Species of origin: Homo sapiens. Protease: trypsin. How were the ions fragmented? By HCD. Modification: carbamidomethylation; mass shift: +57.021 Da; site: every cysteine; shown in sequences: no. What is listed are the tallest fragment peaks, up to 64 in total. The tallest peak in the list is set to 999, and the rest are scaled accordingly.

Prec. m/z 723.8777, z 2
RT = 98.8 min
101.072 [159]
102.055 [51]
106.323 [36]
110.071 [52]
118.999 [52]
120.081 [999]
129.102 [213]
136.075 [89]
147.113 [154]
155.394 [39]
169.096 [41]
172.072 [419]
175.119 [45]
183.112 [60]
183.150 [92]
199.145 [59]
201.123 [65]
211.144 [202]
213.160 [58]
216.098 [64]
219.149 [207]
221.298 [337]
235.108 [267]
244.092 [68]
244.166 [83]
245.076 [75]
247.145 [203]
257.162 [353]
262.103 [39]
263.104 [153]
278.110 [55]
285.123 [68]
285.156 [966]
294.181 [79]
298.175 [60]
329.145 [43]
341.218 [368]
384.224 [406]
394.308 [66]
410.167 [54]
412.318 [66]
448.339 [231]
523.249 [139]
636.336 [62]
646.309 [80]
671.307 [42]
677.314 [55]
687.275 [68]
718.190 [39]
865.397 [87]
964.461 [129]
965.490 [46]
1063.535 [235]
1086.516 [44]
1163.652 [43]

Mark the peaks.
  147.11 y(1)
  294.18 y(2)
  523.25 y(5)
  636.34 y(6)
  865.40 y(8)
  1063.54 y(10)
  172.07 b(2)
  285.16 b(3)
  384.22 b(4)
  129.10 y(1)-H2O
  257.16 a(3)
  199.15 internal VV
  213.16 internal LV
  235.11 internal DF-CO
  263.10 internal DF
  329.15 internal VND
  120.08 imm F

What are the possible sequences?
[Carbamyl]-GALVVVNDLGGDFK
Confidence: very likely
Other contenders: n/a

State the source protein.
Peroxisomal multifunctional enzyme type 2 (HSD17B4, P51659), residues 33 to 46.

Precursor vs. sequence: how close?
Since the calculated m/z is 723.8830, the error works out to -7.3 ppm.

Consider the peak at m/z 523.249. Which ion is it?
The ion observed at m/z 523.249 is y(5). It represents the last 5 residues (GGDFK), charge 1+.